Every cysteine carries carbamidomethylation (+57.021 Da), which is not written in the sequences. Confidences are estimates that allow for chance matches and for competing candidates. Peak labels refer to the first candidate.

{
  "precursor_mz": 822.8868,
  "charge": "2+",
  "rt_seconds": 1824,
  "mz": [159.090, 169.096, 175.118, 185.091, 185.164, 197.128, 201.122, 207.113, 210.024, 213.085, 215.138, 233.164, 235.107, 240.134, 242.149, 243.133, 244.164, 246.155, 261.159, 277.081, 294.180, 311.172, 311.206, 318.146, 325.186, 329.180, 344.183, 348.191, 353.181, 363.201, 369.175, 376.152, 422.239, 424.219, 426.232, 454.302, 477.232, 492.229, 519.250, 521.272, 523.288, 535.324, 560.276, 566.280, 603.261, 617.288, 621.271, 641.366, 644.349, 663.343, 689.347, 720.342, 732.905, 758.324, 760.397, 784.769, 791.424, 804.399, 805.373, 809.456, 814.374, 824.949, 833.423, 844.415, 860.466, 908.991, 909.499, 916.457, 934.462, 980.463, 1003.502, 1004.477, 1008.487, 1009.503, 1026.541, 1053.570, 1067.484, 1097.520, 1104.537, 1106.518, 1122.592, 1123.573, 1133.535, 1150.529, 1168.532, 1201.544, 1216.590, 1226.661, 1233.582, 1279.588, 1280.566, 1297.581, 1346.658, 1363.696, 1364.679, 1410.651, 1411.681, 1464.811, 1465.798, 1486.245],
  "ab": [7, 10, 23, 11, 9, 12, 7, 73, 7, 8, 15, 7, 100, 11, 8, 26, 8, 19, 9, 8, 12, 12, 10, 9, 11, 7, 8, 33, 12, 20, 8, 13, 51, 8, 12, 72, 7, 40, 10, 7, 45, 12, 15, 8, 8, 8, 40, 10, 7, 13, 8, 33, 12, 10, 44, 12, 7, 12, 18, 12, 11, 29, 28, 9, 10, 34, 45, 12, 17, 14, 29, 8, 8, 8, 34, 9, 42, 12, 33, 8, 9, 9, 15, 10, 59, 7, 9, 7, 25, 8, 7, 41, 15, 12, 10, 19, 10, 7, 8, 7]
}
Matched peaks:
492.229  y4
621.271  y5
720.342  y6
833.423  y7
980.463  y8
1067.484  y9
1168.532  y10
1297.581  y11
1410.651  y12
235.107  b2
348.191  b3
477.232  b4
603.261  y5-H2O
916.457  y8-CH4SO
1104.537  y10-CH4SO
1150.529  y10-H2O
1233.582  y11-CH4SO
1280.566  y11-NH3
1346.658  y12-CH4SO
560.276  b5-H2O
207.113  a2
814.374  p-NH3²⁺
344.183  internal-LET
Peptide: SFLETSM[Oxidation]LVESEEK
Reliability: 99%
Mods: oxidation on M7
Formula: C70H113N15O28S
Theoretical neutral mass: 1643.7600 Da
Mass error: -0.6 ppm
Bond coverage: 9 of 13
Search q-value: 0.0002
Protein: 4-alpha-glucanotransferase DPE2 (LOC107798208, A0AC58TLN6)
Position in protein: 655-668
Order not fixed by the main ion series: S1-F2, S11-K14

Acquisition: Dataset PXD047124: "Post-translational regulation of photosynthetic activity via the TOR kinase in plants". The biological source of the sample is Nicotiana benthamiana. The sample: material: leaf; treatment: biotin labelling; time: 2 h; extract: streptavidin enrichment of biotinylated proteins. Proteins were cut into peptides with trypsin. Instrument = Q Exactive; fragmentation = HCD.